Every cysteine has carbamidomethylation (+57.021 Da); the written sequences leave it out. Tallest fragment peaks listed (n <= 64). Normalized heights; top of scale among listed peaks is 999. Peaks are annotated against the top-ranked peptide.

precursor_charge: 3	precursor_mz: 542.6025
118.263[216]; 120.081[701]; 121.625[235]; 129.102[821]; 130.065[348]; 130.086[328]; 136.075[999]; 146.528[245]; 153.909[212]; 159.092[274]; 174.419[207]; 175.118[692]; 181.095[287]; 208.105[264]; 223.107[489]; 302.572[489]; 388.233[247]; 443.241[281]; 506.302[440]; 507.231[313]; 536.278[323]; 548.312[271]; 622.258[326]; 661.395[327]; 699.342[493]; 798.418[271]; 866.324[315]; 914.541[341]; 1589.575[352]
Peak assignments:
mz,ion
175.118,y1
507.231,y4
622.258,y5
866.324,y7
548.312,b5
661.395,b6
Likeliest peptide: SPHILLVEDDATCR
Confidence: high
PTMs: only the fixed ones
Formula: C68H112N20O24S
Backbone bonds with an ion: 6 of 13
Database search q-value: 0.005
Neutral mass: 1624.786 Da

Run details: The biological source of the sample is Aspergillus brasiliensis CBS 101740. Experimental condition: strain: CBS 101740; material: conidia; treatment: pulsed light; dose: 1.24 J/cm2. The digest was prepared with trypsin. Spectrometer: Q Exactive HF.